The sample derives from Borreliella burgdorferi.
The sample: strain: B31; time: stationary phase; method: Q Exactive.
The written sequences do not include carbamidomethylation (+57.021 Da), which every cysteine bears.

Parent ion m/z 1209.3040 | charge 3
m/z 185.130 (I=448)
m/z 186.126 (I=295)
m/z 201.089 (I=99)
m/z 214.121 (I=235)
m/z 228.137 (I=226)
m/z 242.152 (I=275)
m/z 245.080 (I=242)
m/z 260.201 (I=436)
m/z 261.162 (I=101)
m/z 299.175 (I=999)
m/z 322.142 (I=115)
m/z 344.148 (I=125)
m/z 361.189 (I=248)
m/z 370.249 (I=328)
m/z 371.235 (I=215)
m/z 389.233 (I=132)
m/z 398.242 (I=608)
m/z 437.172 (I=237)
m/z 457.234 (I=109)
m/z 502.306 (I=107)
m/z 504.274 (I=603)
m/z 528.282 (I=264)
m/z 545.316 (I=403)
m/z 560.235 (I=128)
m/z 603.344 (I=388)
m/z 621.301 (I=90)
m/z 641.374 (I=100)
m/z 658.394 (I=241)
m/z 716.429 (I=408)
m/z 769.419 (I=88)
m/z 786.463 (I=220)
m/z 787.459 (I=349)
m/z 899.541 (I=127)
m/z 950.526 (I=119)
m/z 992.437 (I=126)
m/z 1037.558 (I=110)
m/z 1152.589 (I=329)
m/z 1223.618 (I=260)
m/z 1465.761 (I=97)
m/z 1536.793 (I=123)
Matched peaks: 260.20 [y2], 389.23 [y3], 504.27 [y4], 603.34 [y5], 716.43 [y6], 787.46 [y7], 950.53 [y8], 1037.56 [y9], 1152.59 [y10], 1223.62 [y11], 1465.76 [y13], 1536.79 [y14], 185.13 [b2], 299.18 [b3], 398.24 [b4], 545.32 [b5], 658.39 [b6], 786.46 [b7], 899.54 [b8], 371.24 [y3-H2O], 186.13 [y3-H2O²⁺], 528.28 [b5-NH3], 641.37 [b6-NH3], 769.42 [b7-NH3], 370.25 [a4], 201.09 [int AE], 214.12 [int NV], 228.14 [int IN], 242.15 [int LQ], 245.08 [int DE], 261.16 [int FL], 322.14 [int SYA], 344.15 [int VDE], 361.19 [int NVF], 437.17 [int ADSY], 457.23 [int LVDE], 502.31 [int FLQI]
Proposed sequence: AINVFLQILGDFKDNSDVVAELADSYALVDEIK picked at isotope +1
Certainty: 70%
Runners-up: AINVFLQILGDFKDN[Deamidated]SDVVAELADSYALVDEIK (20%)
Deamidation and a 13C precursor both add about 1 Da.
Observed mass: 3624.890 Da (M+1 peak)